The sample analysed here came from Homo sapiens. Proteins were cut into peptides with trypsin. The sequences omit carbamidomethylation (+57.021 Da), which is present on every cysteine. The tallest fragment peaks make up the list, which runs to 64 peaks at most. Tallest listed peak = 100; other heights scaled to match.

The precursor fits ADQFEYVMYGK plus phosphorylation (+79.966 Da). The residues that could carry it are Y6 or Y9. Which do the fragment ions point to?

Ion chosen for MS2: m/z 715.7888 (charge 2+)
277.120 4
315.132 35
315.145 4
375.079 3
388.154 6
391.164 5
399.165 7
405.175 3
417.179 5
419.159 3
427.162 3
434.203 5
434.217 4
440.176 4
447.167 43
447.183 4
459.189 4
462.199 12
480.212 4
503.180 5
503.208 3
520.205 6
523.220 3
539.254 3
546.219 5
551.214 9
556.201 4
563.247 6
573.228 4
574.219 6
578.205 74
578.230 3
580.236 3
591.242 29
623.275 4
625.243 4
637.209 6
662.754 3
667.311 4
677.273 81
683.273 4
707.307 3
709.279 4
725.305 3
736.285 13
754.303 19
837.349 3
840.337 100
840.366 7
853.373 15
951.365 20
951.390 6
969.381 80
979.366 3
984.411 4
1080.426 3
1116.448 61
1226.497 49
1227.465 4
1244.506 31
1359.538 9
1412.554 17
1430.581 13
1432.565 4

The modification resides on Y9; written in full, ADQFEYVMY(ph)GK. Take y3 at 447.167, y4 at 578.205 and y5 at 677.273: this evidence fits Y9 and not Y6.

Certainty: 99%
Annotated peaks:
- 840.337: y6
- 677.273: y5
- 969.381: y7
- 578.205: y4
- 1116.448: y8
- 1226.497: y9-H2O
- 447.167: y3
- 315.132: b3
- 1244.506: y9
- 591.242: b5
- 951.365: y7-H2O
- 754.303: b6
- 853.373: b7
- 1430.581: prec
- 462.199: b4
- 1359.538: y10
- 563.247: a5
- 574.219: b5-NH3
- 520.205: int DQFE
- 637.209: int YVMY(ph)
- 434.203: a4
- 391.164: int DQF
- 277.120: int FE
- 984.411: b8
- 573.228: b5-H2O
- 405.175: int QFE
- 523.220: int EYVM
- 375.079: int MY(ph)
- 539.254: int FEYV